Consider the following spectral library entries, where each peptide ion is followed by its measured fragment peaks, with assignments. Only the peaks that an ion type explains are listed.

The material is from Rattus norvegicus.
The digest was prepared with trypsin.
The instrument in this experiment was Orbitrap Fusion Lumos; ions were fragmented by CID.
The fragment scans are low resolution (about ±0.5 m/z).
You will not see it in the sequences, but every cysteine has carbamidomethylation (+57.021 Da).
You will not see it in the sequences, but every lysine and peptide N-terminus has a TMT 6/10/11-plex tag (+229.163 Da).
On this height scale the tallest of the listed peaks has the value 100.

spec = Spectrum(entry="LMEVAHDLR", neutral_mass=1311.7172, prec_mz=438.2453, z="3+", data=[(175.05,4,"y1"),(270.74,24,"y4²⁺"),(288.19,63,"y2"),(306.22,12,"y5²⁺"),(355.72,12,"y6²⁺"),(403.10,16,"y3"),(404.03,2,"y3 13C"),(420.04,55,"y7²⁺"),(432.21,23,"prec-H2O³⁺"),(455.80,9,"b6²⁺"),(474.25,4,"b2"),(513.31,100,"b7²⁺"),(540.23,31,"y4"),(541.27,5,"y4 13C"),(603.25,38,"b3"),(604.18,9,"b3 13C"),(611.40,18,"y5"),(612.30,2,"y5 13C"),(702.35,20,"b4"),(703.30,4,"b4 13C"),(710.30,4,"y6"),(773.35,15,"b5"),(774.41,5,"b5 13C")])
P(correct): 0.99

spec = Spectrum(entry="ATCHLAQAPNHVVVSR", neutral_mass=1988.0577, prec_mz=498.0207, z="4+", data=[(262.13,2,"y2"),(348.79,12,"y6²⁺"),(350.17,77,"b4²⁺"),(361.19,12,"y3"),(402.24,2,"b2"),(406.76,60,"b5²⁺"),(442.32,27,"b6²⁺ or y4-H2O"),(454.31,8,"y8²⁺"),(460.23,94,"y4"),(461.21,11,"y4 13C"),(477.64,92,"b11³⁺"),(489.93,13,"y9²⁺"),(506.42,8,"b7²⁺"),(534.23,3,"a3"),(541.76,17,"b8²⁺"),(543.75,14,"b13³⁺"),(553.83,7,"y10²⁺"),(559.31,29,"y5"),(560.25,4,"y5 13C"),(562.22,19,"b3"),(563.14,2,"b3 13C"),(589.39,100,"y11²⁺"),(645.97,37,"y12²⁺"),(699.29,14,"b4"),(700.24,3,"b4 13C"),(716.00,23,"b11²⁺"),(907.54,10,"y8"),(978.53,2,"y9")])
P(correct): 0.99

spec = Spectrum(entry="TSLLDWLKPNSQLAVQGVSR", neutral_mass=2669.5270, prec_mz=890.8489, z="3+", data=[(644.43,7,"b4"),(708.41,39,"b8²⁺"),(759.46,50,"b5"),(760.41,15,"b5 13C"),(807.20,23,"y13²⁺"),(921.67,9,"b12²⁺"),(956.81,100,"y15²⁺"),(1013.93,19,"b14²⁺ or y16²⁺"),(1044.52,10,"y10"),(1045.52,7,"y10 13C"),(1058.46,9,"b7"),(1059.64,8,"b7 13C"),(1063.35,15,"b15²⁺"),(1070.71,10,"y17²⁺"),(1170.76,11,"y19²⁺"),(1255.69,38,"y12")])
P(correct): 0.99